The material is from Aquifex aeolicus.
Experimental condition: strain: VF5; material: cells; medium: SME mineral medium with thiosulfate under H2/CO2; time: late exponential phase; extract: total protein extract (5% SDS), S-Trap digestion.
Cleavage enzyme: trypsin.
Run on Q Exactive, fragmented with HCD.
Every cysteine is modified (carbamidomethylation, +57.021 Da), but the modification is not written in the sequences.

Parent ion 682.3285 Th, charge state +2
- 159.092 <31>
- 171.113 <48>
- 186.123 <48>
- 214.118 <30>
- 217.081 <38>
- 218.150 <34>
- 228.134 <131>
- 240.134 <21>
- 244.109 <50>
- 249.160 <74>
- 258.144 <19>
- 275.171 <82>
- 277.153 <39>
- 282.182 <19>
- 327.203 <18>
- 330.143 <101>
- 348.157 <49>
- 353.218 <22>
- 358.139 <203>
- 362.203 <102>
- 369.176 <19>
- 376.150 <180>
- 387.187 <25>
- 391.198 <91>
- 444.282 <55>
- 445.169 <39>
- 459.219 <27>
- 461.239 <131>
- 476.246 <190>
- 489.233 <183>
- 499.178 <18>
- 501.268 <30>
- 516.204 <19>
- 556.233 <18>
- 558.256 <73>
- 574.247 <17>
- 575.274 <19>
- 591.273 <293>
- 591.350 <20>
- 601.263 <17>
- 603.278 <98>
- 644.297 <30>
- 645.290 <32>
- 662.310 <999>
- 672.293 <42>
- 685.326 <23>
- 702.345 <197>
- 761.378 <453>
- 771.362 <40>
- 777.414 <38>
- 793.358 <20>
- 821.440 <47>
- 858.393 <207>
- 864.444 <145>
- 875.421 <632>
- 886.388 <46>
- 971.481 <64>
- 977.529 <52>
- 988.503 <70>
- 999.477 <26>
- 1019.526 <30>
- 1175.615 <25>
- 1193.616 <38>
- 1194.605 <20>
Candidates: {"[Gln->pyro-Glu]-QTYLNVADNSGAK": "99%"}
Modifications: cyclisation to pyroglutamate on the N-terminus; Chemical formula: C58H90N16O22; Theoretical neutral mass: 1362.6416 Da; Mass error: +0.7 ppm; Source protein: Large ribosomal subunit protein uL14 (rplN, O67570); Measured neutral mass: 1362.642 Da; Stretches of unproven order: Q1-Y3, A12-K13
Ions assigned:
- y7, 662.310
- y9, 875.421
- y8, 761.378
- y6, 591.273
- y9-NH3, 858.393
- b3-H2O, 358.139
- b6, 702.345
- y5, 476.246
- b4, 489.233
- b3, 376.150
- internal LN, 228.134
- a4, 461.239
- y4, 362.203
- internal NSGA, 330.143
- b5, 603.278
- internal YLN, 391.198
- y3, 275.171
- internal YL-CO, 249.160
- y10, 988.503
- y10-NH3, 971.481
- a3, 348.157
- internal NV-CO, 186.123
- internal YL, 277.153
- y2, 218.150
- y7-NH3, 645.290
- y7-H2O, 644.297
- internal NV, 214.118
- y5-NH3, 459.219
- y3-NH3, 258.144
- internal LNV, 327.203
- y6-NH3, 574.247
Further peaks fit a co-eluting peptide: VASEISGEFPTVK [z=2] - b2 171.113, b4 387.187, y4 444.282, y5 591.350, y7 777.414, y8 864.444, y9 977.529